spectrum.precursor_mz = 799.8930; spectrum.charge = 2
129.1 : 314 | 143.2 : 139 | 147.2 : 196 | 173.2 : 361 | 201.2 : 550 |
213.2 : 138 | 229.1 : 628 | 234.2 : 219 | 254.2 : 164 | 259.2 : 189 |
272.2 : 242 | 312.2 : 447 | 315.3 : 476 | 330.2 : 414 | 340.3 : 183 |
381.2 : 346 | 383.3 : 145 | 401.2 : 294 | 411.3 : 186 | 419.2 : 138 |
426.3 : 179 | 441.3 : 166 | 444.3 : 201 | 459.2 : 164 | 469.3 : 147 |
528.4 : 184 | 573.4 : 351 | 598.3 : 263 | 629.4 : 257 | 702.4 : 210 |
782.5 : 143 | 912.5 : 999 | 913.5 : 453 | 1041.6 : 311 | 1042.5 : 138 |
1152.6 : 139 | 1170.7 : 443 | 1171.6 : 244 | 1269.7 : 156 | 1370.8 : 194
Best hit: VETVEEPIEEEPAK (99%)
Mass error: -0.5 ppm | Share of listed intensity explained: 68% | Taxon: Exaiptasia diaphana | Measured neutral mass: 1597.771 Da
Fragment ions: {"y1": 147.2, "y3": 315.3, "y4": 444.3, "y5": 573.4, "y6": 702.4, "y8": 912.5, "y9": 1041.6, "y10": 1170.7, "y11": 1269.7, "y12": 1370.8, "b2": 229.1, "b3": 330.2, "y1-H2O": 129.1, "y4-H2O": 426.3, "y10-H2O": 1152.6, "b3-H2O": 312.2, "b4-H2O": 411.3, "a2": 201.2, "a4": 401.2, "y8 13C": 913.5, "y9 13C": 1042.5, "y10 13C": 1171.6}

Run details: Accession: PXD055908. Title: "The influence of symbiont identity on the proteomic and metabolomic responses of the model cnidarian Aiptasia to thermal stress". The sample comes from Exaiptasia diaphana. Experimental condition: material: host tissue fraction (symbionts removed). Proteins were cut into peptides with trypsin. Measured on Orbitrap Fusion Lumos (HCD). Fragment masses are of low resolution, good to about 0.5 m/z.